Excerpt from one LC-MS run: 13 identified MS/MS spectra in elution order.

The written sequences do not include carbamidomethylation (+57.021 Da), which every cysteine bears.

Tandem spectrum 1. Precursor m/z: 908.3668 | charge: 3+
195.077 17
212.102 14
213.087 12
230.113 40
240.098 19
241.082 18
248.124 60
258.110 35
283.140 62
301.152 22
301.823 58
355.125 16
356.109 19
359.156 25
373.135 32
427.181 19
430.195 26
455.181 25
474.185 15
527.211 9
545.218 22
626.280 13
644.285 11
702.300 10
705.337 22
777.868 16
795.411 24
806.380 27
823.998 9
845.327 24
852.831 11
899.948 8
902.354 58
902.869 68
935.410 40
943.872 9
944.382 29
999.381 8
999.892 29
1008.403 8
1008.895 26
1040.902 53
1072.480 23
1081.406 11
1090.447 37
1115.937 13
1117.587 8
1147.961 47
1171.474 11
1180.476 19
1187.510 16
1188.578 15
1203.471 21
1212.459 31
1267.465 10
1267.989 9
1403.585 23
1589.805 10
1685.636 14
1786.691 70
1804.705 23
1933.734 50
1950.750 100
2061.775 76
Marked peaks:
- 248.124: y2 +TQ
- 705.337: y6
- 806.380: y7 +T
- 935.410: y8 +E
- 1072.480: y9 +H
- 1187.510: y10 +D
- 1403.585: y12 +TD
- 702.300: y12++
- 902.354: y16++
- 1950.750: y17 +M(+15.99)
- 301.152: b3 +ATQ
- 430.195: b4 +E
- 545.218: b5 +D
- 644.285: b6 +V
- 230.113: y2-H2O
- 359.156: y3-H2O
- 1786.691: y16-NH3
- 1933.734: y17-NH3
- 2061.775: y18-H2O
- 1081.406: y19-NH3++
- 1203.471: y21-NH3++
- 1267.465: y22-NH3++
- 283.140: b3-H2O
- 527.211: b5-H2O
- 626.280: b6-H2O
- 355.125: QED-H2O internal
- 373.135: QED internal
Candidate sequences:
1. ATQEDVEM(+15.99)GNNDTDDHETKAEETQ - 0.99
Calculated monoisotopic mass: 2722.0784 Da | Backbone bonds with an ion: 13 of 23 | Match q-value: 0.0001 | Measured neutral mass: 2722.079 Da | Order taken from the database: A1-Q3, G9-D12, T13-D14, K19-E22, T23-Q24

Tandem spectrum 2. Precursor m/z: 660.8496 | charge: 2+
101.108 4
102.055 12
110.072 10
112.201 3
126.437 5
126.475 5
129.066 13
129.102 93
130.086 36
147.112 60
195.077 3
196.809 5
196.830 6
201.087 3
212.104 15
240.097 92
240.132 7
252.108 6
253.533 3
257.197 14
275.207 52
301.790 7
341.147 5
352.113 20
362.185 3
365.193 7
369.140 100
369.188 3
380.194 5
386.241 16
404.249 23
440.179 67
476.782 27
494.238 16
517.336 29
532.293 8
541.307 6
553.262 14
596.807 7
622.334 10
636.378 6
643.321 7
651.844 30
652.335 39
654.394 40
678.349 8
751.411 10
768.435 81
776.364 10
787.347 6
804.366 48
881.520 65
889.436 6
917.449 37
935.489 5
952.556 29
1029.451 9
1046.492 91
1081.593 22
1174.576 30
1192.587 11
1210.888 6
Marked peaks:
- 147.112: y1 +K
- 275.207: y2 +K
- 404.249: y3 +E
- 517.336: y4 +L
- 654.394: y5 +H
- 768.435: y6 +N
- 881.520: y7 +L
- 952.556: y8 +A
- 476.782: y8++
- 1081.593: y9 +E
- 541.307: y9++
- 240.097: b2 +(-17.03)-QQ
- 369.140: b3 +E
- 440.179: b4 +A
- 553.262: b5 +L
- 804.366: b7 +NH
- 917.449: b8 +L
- 1046.492: b9 +E
- 1174.576: b10 +K
- 129.102: y1-H2O
- 130.086: y1-NH3
- 257.197: y2-H2O
- 386.241: y3-H2O
- 636.378: y5-H2O
- 751.411: y6-NH3
- 532.293: y9-H2O++
- 352.113: b3-NH3
- 787.347: b7-NH3
- 1029.451: b9-NH3
- 212.104: a2
- 341.147: a3
- 776.364: a7
- 651.844: p-H2O++
- 652.335: p-NH3++
- 201.087: EA internal
- 252.108: NH internal
- 362.185: HLE-H2O internal
- 365.193: LNH internal
- 380.194: HLE internal
- 494.238: NHLE internal
- 101.108: imm K
- 102.055: imm E
- 110.072: imm H
Candidate sequences:
1. (-17.03)-QQEALNHLEKK - 0.99
Calculated monoisotopic mass: 1319.6834 Da | Backbone bonds with an ion: 9 of 10 | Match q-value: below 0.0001 | Measured neutral mass: 1319.685 Da | Order taken from the database: Q1-Q2

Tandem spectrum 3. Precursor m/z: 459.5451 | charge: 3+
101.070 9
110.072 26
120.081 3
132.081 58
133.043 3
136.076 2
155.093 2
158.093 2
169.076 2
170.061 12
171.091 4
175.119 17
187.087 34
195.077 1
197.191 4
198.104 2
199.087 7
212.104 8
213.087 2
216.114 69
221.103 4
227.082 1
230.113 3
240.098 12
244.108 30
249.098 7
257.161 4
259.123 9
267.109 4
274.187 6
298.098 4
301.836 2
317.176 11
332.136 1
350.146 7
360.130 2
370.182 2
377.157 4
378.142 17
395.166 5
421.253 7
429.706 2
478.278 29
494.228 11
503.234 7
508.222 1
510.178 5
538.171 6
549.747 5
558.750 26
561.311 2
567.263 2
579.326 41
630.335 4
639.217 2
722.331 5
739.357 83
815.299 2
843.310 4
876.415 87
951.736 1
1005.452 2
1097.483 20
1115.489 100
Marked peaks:
- 175.119: y1 +R
- 274.187: y2 +V
- 421.253: y3 +F
- 478.278: y4 +G
- 579.326: y5 +T
- 739.357: y6 +C
- 370.182: y6++
- 876.415: y7 +H
- 1005.452: y8 +E
- 503.234: y8++
- 567.263: y9++ +Q
- 244.108: b2 +GW
- 158.093: y1-NH3
- 257.161: y2-NH3
- 561.311: y5-H2O
- 722.331: y6-NH3
- 429.706: y7-H2O++
- 494.228: y8-H2O++
- 558.750: y9-NH3++
- 216.114: a2
- 249.098: EH-H2O internal
- 267.109: EH internal
- 298.098: HC internal
- 377.157: QEH-H2O internal
- 395.166: QEH internal
- 101.070: imm Q
- 110.072: imm H
- 120.081: imm F
- 133.043: imm C(cam)
Candidate sequences:
1. GWQEHCTGFVR - 0.98
Calculated monoisotopic mass: 1375.6092 Da | Backbone bonds with an ion: 9 of 10 | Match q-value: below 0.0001 | Measured neutral mass: 1375.613 Da | Order taken from the database: G1-W2

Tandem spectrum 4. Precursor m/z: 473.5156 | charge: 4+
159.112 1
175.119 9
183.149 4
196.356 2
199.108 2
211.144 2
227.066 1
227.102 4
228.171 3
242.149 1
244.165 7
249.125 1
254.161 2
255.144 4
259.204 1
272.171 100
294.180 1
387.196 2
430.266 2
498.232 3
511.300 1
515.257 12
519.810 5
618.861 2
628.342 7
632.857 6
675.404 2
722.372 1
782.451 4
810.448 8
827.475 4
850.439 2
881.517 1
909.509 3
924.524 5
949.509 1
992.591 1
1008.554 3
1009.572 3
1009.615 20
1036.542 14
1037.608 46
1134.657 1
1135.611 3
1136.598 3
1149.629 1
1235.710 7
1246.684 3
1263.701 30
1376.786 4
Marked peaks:
- 175.119: y1 +R
- 272.171: y2 +P
- 387.196: y3 +D
- 515.257: y4 +Q
- 628.342: y5 +L
- 228.171: b2 +KV
- 827.475: b7
- 924.524: b8 +P
- 1037.608: b9 +I
- 1134.657: b10 +P
- 1263.701: b11 +E
- 1376.786: b12 +L
- 810.448: b14++ +QD
- 254.161: y2-H2O
- 255.144: y2-NH3
- 498.232: y4-NH3
- 249.125: y4-H2O++
- 949.509: y8-H2O
- 211.144: b2-NH3
- 1246.684: b11-NH3
- 1009.615: a9
- 1235.710: a11
- 199.108: PE-CO internal
- 227.102: PE internal
- 242.149: LQ internal
Candidate sequences:
1. KVSVQERPIPELQDPR - 0.99
Calculated monoisotopic mass: 1890.0323 Da | Backbone bonds with an ion: 10 of 15 | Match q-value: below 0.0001 | Measured neutral mass: 1890.033 Da | Order taken from the database: K1-V2, S3-R7

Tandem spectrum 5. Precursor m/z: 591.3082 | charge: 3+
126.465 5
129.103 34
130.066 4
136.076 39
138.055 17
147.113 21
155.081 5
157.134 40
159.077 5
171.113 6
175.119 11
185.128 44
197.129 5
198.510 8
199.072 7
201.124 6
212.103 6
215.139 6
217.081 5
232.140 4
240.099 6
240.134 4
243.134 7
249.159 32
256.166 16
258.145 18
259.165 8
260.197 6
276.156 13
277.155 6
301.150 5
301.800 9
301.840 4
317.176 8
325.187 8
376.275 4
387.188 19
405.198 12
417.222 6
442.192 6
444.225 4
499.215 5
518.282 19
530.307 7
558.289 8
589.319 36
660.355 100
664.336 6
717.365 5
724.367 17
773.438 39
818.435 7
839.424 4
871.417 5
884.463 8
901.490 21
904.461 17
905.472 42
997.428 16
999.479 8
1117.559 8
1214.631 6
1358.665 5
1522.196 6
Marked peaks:
- 147.113: y1 +K
- 276.156: y2 +E
- 405.198: y3 +E
- 518.282: y4 +L
- 589.319: y5 +A
- 660.355: y6 +A
- 773.438: y7 +I
- 901.490: y8 +Q
- 1117.559: y10 +SE
- 1214.631: y11 +P
- 1358.665: y13 +SG
- 185.128: b2 +LA
- 256.166: b3 +A
- 558.289: b7
- 871.417: b10 +PSE
- 999.479: b11 +Q
- 129.103: y1-H2O
- 258.145: y2-H2O
- 130.066: y2-NH3++
- 387.188: y3-H2O
- 884.463: y8-NH3
- 325.187: b4-H2O
- 724.367: b9-H2O
- 157.134: a2
- 155.081: GP internal
- 159.077: AS internal
- 199.072: SE-H2O internal
- 215.139: LE-CO internal
- 217.081: SE internal
- 243.134: LE internal
- 301.150: AASA internal
- 442.192: PSEQ internal
Candidate sequences:
1. LAASASGPSEQIAALEEK - 0.99
Calculated monoisotopic mass: 1770.9000 Da | Backbone bonds with an ion: 13 of 17 | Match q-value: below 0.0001 | Measured neutral mass: 1770.903 Da | Order taken from the database: L1-A2, S4-A5, S6-G7, S9-E10

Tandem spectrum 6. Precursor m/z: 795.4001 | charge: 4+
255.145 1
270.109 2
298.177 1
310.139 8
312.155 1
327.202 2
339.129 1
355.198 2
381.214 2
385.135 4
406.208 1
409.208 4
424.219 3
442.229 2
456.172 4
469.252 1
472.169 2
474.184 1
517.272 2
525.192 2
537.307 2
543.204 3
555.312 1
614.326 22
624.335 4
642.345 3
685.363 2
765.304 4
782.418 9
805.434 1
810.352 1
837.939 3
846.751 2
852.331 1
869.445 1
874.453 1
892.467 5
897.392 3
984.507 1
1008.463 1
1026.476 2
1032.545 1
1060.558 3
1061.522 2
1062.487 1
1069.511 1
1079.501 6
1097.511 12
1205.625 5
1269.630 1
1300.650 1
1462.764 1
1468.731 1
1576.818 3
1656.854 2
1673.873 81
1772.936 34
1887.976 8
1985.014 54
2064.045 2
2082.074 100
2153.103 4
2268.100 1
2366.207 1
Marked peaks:
- 517.272: y5
- 614.326: y6 +P
- 685.363: y7 +A
- 782.418: y8 +P
- 869.445: y9 +S
- 1205.625: y13
- 1462.764: y15 +TR
- 1576.818: y16 +N
- 1673.873: y17 +P
- 1772.936: y18 +V
- 1887.976: y19 +D
- 1985.014: y20 +P
- 2082.074: y21 +P
- 2153.103: y22 +A
- 442.229: b5
- 555.312: b6 +I
- 642.345: b7 +S
- 1026.476: b11
- 1097.511: b12 +A
- 255.145: y2-NH3
- 1656.854: y17-NH3
- 984.507: y20-NH3++
- 2064.045: y21-H2O
- 1032.545: y21-H2O++
- 424.219: b5-H2O
- 537.307: b6-H2O
- 624.335: b7-H2O
- 1008.463: b11-H2O
- 1079.501: b12-H2O
- 1069.511: a12
- 270.109: PGD internal
- 298.177: PIS internal
- 310.139: PPD internal
- 312.155: PDV internal
- 355.198: ISGP internal
- 385.135: PGDD internal
- 409.208: PPDV internal
- 456.172: PGDDA internal
- 469.252: PNTR internal
Candidate sequences:
1. SISGPISPGDDAPPDVPNTRPPAASPAPSSAPR - 0.99
Calculated monoisotopic mass: 3177.5691 Da | Backbone bonds with an ion: 17 of 32 | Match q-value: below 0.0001 | Measured neutral mass: 3177.571 Da | Order taken from the database: S1-P5, P8-D11, T19-R20, P21-A24, S29-R33

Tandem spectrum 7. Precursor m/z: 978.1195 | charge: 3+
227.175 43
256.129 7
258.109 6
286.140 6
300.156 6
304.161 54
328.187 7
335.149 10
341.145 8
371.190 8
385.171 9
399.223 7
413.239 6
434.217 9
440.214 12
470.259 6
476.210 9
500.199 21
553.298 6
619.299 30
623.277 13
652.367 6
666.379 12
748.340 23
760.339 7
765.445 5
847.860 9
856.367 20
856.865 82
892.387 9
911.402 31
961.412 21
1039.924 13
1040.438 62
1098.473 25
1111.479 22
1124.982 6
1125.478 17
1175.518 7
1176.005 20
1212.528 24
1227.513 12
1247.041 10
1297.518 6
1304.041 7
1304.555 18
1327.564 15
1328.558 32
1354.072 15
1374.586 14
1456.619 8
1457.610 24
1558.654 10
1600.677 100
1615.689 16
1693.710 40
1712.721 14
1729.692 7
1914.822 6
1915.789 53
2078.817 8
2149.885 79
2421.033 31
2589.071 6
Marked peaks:
- 304.161: y2 +ER
- 476.210: y4 +GD
- 623.277: y5 +F
- 760.339: y6 +H
- 961.412: y8 +NS
- 1098.473: y9 +H
- 1227.513: y10 +E
- 1374.586: y11 +F
- 1600.677: y13 +PE
- 1915.789: y16 +GEE
- 1039.924: y17++ +Y
- 2149.885: y18 +A
- 1124.982: y19++ +V
- 2421.033: y21 +AT
- 1304.041: y23++ +DA
- 227.175: b2 +IL
- 856.367: y14-H2O++
- 2589.071: y23-H2O
- 666.379: b7-H2O
- 765.445: b8-H2O
- 258.109: DAA internal
- 286.140: VDA internal
- 328.187: LVD internal
- 399.223: LVDA internal
Candidate sequences:
1. ILVDAATVAYGEEPEFEHNSHFGDER - 0.99
Calculated monoisotopic mass: 2931.3311 Da | Backbone bonds with an ion: 16 of 25 | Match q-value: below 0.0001 | Measured neutral mass: 2931.337 Da | Order taken from the database: D4-A5, A6-T7, G11-E13, P14-E15, N19-S20, G23-D24, E25-R26

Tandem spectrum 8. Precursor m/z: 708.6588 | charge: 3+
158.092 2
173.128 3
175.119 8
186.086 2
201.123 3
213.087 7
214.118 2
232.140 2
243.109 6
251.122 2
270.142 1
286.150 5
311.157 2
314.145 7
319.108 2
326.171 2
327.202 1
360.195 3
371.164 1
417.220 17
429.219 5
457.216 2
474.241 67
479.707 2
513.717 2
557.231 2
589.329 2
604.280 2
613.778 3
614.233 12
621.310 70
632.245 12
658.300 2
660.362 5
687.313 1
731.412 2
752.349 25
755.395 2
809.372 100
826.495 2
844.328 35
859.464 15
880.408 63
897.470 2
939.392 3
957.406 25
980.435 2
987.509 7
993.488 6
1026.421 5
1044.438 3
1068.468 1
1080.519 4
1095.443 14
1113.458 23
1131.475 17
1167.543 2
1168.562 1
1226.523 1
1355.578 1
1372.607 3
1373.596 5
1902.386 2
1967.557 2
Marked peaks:
- 175.119: y1 +R
- 232.140: y2 +G
- 360.195: y4 +GA
- 417.220: y5 +G
- 474.241: y6 +G
- 621.310: y7 +F
- 311.157: y7++
- 752.349: y8 +M
- 809.372: y9 +G
- 880.408: y10 +A
- 993.488: y11 +L
- 1080.519: y12 +S
- 1167.543: y13 +S
- 186.086: b3 +GAG
- 243.109: b4 +G
- 314.145: b5 +A
- 371.164: b6 +G
- 632.245: b9 +GGM(+15.99)
- 844.328: b11 +PD
- 957.406: b12 +L
- 1044.438: b13 +S
- 1131.475: b14 +S
- 1372.607: b17 +LAG
- 286.150: y3-NH3
- 457.216: y6-NH3
- 604.280: y7-NH3
- 614.233: b9-H2O
- 939.392: b12-H2O
- 980.435: b13-CH4SO
- 1026.421: b13-H2O
- 1113.458: b14-H2O
- 158.092: a3
- 173.128: LS-CO internal
- 201.123: LS internal
- 213.087: PD internal
- 319.108: GGGM(+15.99) internal
- 326.171: PDL internal
Candidate sequences:
1. GAGGAGGGM(+15.99)PDLSSLAGMFGGGAGR - 0.99
Calculated monoisotopic mass: 2122.9524 Da | Backbone bonds with an ion: 18 of 24 | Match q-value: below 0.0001 | Measured neutral mass: 2122.955 Da | Order taken from the database: G1-G3, G7-M9, P10-D11, G22-A23
Probable co-eluting peptide: AAALAAAQSAAAAVQGAAATVVDR/3 at m/z 709.05, with b3 214.118, b4 327.202, y5 589.329, y6 660.362, y9 859.464

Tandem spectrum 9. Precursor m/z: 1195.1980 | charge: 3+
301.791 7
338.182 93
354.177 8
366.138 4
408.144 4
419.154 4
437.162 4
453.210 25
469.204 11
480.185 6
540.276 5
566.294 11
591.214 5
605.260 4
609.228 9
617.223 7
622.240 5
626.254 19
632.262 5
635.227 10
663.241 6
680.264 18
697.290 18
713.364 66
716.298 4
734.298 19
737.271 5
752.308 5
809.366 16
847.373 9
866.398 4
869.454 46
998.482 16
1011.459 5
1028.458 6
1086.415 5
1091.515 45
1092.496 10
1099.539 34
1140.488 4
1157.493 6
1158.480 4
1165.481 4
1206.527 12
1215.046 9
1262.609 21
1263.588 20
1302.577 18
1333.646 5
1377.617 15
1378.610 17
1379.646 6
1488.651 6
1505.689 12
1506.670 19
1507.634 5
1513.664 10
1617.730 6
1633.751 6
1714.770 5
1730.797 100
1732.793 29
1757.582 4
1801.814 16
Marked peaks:
- 338.182: y2 +YR
- 453.210: y3 +D
- 566.294: y4 +I
- 713.364: y5 +F
- 869.454: y7 +GV
- 998.482: y8 +E
- 1099.539: y9 +T
- 1262.609: y10 +Y
- 1377.617: y11 +D
- 1505.689: y12 +Q
- 1633.751: y13 +Q
- 1730.797: y14 +P
- 1801.814: y15 +A
- 437.162: b4
- 752.308: b7 +TDV
- 1028.458: b9 +LY
- 1157.493: b10 +E
- 1488.651: y12-NH3
- 419.154: b4-H2O
- 635.227: b6-H2O
- 734.298: b7-H2O
- 847.373: b8-H2O
- 354.177: PQQ internal
- 469.204: PQQD internal
- 626.254: PNNGNE internal
- 632.262: PQQDY internal
- 1378.610: y11 isotope
Candidate sequences:
1. ESYGTDVLYEPNNGNEAPQQDYTEGVFIDYR - 0.99
Calculated monoisotopic mass: 3582.5699 Da | Backbone bonds with an ion: 17 of 30 | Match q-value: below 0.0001 | Measured neutral mass: 3582.572 Da | Order taken from the database: E1-G4, T5-V7, L8-Y9, P11-E16, G25-V26, Y30-R31

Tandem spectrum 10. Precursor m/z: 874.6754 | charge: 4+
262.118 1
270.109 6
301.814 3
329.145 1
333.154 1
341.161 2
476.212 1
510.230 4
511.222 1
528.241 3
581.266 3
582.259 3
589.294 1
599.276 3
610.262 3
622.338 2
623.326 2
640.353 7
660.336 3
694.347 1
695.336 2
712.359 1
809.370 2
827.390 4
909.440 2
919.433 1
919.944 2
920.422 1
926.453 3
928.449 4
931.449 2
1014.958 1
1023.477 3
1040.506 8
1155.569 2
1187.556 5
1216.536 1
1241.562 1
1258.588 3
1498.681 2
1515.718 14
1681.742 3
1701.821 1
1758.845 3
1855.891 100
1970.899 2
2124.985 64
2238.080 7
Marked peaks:
- 640.353: y5
- 1515.718: y12
- 1701.821: y13 +W
- 1758.845: y14 +G
- 1855.891: y15 +P
- 928.449: y15++
- 1970.899: y16 +D
- 2124.985: y18 +PG
- 2238.080: y19 +L
- 528.241: b5
- 599.276: b6 +A
- 712.359: b7 +L
- 827.390: b8 +D
- 926.453: b9 +V
- 1040.506: b10 +N
- 1187.556: b11 +F
- 1258.588: b12 +A
- 622.338: y5-H2O
- 623.326: y5-NH3
- 919.433: y15-H2O++
- 919.944: y15-NH3++
- 510.230: b5-H2O
- 511.222: b5-NH3
- 581.266: b6-H2O
- 582.259: b6-NH3
- 694.347: b7-H2O
- 695.336: b7-NH3
- 809.370: b8-H2O
- 909.440: b9-NH3
- 1023.477: b10-NH3
- 1241.562: b12-NH3
- 262.118: NF internal
- 270.109: PGD internal
- 329.145: DVN internal
- 333.154: NFA internal
- 341.161: PGW internal
- 476.212: DVNF internal
- 610.262: PGDPGW internal
Candidate sequences:
1. EVNNAALDVNFALPGDPGWPLNQMYEPPRDR - 0.99
Calculated monoisotopic mass: 3494.6677 Da | Backbone bonds with an ion: 15 of 30 | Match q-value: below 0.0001 | Measured neutral mass: 3494.672 Da | Order taken from the database: E1-A5, P14-G15, P20-E26, P27-R31

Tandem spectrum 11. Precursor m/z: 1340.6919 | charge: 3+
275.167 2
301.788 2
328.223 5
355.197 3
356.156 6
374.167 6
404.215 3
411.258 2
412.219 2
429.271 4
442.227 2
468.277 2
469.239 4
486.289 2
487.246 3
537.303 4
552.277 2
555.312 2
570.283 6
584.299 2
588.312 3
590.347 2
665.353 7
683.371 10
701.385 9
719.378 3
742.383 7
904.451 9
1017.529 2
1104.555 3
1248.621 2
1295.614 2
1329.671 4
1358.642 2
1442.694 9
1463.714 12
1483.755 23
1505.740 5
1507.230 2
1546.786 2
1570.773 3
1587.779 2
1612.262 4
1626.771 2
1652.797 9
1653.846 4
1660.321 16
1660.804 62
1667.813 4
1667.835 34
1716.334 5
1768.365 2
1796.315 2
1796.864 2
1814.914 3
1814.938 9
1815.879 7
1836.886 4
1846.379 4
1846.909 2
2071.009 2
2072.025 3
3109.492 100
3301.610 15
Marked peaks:
- 275.167: y3 +GAK
- 404.215: y4 +E
- 719.378: y7 +MLA
- 904.451: y9 +GQ
- 1017.529: y10 +L
- 1104.555: y11 +S
- 1329.671: y13 +PQ
- 665.353: y13++
- 1483.755: y15 +PG
- 742.383: y15++
- 1570.773: y16 +S
- 1667.835: y17 +P
- 1814.914: y18 +F
- 2072.025: y21 +GSI
- 3109.492: y31
- 1660.321: y33++ +PL
- 1846.909: y37++
- 328.223: b3 +TLI
- 429.271: b4 +T
- 486.289: b5 +G
- 701.385: b7 +SQ
- 1546.786: y31-NH3++
- 3301.610: y33-H2O
- 411.258: b4-H2O
- 468.277: b5-H2O
- 555.312: b6-H2O
- 683.371: b7-H2O
- 374.167: TGSQ internal
- 412.219: SPLN internal
Candidate sequences:
1. TLITGSQPLPSPLNASFSHGSIFPSPGPQSLGQMLAEGAK - 0.90
Calculated monoisotopic mass: 4019.0463 Da | Backbone bonds with an ion: 17 of 39 | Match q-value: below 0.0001 | Measured neutral mass: 4019.054 Da | Order taken from the database: T1-I3, S6-Q7, P8-L9, P10-H19, G20-I22, P26-G27, P28-Q29, G32-Q33, M34-A36, G38-K40

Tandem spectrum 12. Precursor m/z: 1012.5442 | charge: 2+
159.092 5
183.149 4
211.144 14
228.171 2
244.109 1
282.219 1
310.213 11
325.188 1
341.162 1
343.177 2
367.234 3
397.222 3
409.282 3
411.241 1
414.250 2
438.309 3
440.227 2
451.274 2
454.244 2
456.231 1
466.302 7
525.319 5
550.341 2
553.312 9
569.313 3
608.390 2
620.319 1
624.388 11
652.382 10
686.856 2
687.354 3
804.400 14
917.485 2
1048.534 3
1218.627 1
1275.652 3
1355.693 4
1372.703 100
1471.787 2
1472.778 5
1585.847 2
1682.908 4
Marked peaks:
- 620.319: y5
- 804.400: y7 +PS
- 917.485: y8 +L
- 1048.534: y9 +M
- 1218.627: y11 +GL
- 1275.652: y12 +G
- 1372.703: y13 +P
- 686.856: y13++
- 1471.787: y14 +V
- 343.177: b3 +VGW
- 440.227: b4 +P
- 553.312: b5 +L
- 652.382: b6 +V
- 525.319: a5
- 624.388: a6
- 183.149: PL-CO internal
- 211.144: PL internal
- 244.109: GW internal
- 310.213: PLV internal
- 325.188: PGGL internal
- 341.162: GWP internal
- 367.234: LVPG internal
- 397.222: WPL internal
- 454.244: GWPL internal
- 456.231: PGGLM internal
- 569.313: PGGLML internal
- 159.092: imm W
Candidate sequences:
1. VGWPLVPGGLMLPSPNAYR - 0.99
Calculated monoisotopic mass: 2023.0713 Da | Backbone bonds with an ion: 10 of 18 | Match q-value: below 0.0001 | Measured neutral mass: 2023.074 Da | Order taken from the database: V1-W3, G9-L10, P13-S14, P15-R19

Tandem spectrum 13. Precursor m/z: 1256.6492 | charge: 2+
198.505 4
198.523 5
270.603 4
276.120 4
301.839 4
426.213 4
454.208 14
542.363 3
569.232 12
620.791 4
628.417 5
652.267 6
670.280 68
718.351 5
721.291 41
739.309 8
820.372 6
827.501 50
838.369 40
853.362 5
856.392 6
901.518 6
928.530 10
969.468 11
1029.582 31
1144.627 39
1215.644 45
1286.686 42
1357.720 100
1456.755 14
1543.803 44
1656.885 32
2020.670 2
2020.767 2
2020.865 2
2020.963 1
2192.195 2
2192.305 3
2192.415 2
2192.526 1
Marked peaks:
- 827.501: y7
- 928.530: y8 +T
- 1029.582: y9 +T
- 1144.627: y10 +D
- 1215.644: y11 +A
- 1286.686: y12 +A
- 1357.720: y13 +A
- 1543.803: y15 +SV
- 1656.885: y16 +L
- 454.208: b4
- 569.232: b5 +D
- 670.280: b6 +T
- 856.392: b8 +SV
- 969.468: b9 +L
- 652.267: b6-H2O
- 739.309: b7-H2O
- 838.369: b8-H2O
- 426.213: a4
Candidate sequences:
1. (-17.03)-QWGVDTSVLSVAAADTTPELSILR - 0.99
Calculated monoisotopic mass: 2511.2857 Da | Backbone bonds with an ion: 12 of 23 | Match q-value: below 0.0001 | Measured neutral mass: 2511.284 Da | Order taken from the database: Q1-V4, S7-V8, S10-V11, P18-R24

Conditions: In terms of species, the sample is from Sordaria macrospora. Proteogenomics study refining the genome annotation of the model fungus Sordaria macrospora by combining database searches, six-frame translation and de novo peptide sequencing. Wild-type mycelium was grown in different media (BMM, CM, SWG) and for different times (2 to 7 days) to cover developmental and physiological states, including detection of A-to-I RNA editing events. Recorded for this sample: strain: R19027 (wild type); genotype: wild type; genome: PRJNA391581; material: mycelium; time: 7 days; medium: BMM liquid medium; method: trypsin digestion, pH 8. Peptides were generated by digestion with trypsin.